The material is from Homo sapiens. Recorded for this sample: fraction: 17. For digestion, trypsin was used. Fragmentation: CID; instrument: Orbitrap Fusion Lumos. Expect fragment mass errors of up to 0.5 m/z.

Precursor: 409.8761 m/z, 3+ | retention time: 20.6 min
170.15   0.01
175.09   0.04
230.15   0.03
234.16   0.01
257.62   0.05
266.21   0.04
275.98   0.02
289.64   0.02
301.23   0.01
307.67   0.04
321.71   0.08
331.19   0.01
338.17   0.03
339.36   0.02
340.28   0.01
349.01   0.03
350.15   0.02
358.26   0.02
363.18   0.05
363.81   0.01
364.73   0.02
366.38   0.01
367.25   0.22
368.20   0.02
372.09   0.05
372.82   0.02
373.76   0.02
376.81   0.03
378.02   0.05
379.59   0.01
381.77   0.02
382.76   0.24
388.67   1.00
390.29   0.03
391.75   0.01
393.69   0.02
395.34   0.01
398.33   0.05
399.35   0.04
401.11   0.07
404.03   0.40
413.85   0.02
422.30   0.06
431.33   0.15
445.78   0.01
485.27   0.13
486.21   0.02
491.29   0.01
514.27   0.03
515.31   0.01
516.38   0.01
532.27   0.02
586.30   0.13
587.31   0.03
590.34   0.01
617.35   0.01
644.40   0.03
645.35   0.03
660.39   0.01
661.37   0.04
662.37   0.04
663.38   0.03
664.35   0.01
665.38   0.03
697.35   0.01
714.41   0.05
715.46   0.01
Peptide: [TMT6plex]-HM[Oxidation]QTFYR (near certain)
Mods: a TMT 6/10/11-plex tag on the N-terminus and oxidation on M2
Calculated monoisotopic mass: 1226.6069 Da
Backbone bonds with an ion: 6 of 6
Protein: Lariat debranching enzyme (DBR1, Q9UK59)
Location: 60-66
Taxon: Homo sapiens
Order not shown by the fragments: none
Fragment annotation:
175.09: y1
321.71: b3(2+)
338.17: y2
367.25: b1
368.20: b1 M+1
404.03: prec-H2O(3+)
431.33: y6(2+)
485.27: y3
486.21: y3 M+1
514.27: b2
515.31: b2 M+1
586.30: y4
587.31: y4 M+1
714.41: y5
715.46: y5 M+1